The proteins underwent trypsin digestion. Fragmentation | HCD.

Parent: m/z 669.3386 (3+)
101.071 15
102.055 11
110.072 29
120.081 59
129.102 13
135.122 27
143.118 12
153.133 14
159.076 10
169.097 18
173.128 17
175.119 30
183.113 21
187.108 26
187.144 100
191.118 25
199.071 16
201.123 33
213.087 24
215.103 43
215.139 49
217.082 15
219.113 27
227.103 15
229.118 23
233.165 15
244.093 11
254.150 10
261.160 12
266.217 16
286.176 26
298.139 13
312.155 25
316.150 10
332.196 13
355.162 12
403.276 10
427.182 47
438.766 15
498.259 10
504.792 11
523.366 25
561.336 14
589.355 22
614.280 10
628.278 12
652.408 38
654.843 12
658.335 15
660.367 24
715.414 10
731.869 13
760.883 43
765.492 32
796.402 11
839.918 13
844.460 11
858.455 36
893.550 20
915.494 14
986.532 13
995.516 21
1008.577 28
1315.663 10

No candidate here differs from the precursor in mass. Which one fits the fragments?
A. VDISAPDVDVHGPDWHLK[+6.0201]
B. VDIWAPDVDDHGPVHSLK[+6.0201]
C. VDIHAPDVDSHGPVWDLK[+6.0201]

The peptide is VDISAPDVDVHGPDWHLK[+6.0201] (A).

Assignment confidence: 0.99
Peaks accounted for: 110.072 [imm(H)]; 135.122 [y1-18]; 153.133 [y1]; 187.108 [a2]; 215.103 [b2]; 266.217 [y2]; 298.139 [DIS-18 internal]; 312.155 [PDV internal]; 316.150 [DIS internal]; 403.276 [y3]; 427.182 [PDVD internal]; 498.259 [y8^2+]; 589.355 [y4]; 654.843 [y11^2+]; 760.883 [y13^2+]; 796.402 [y14^2+]; 839.918 [y15^2+]; 858.455 [y7]; 995.516 [y8]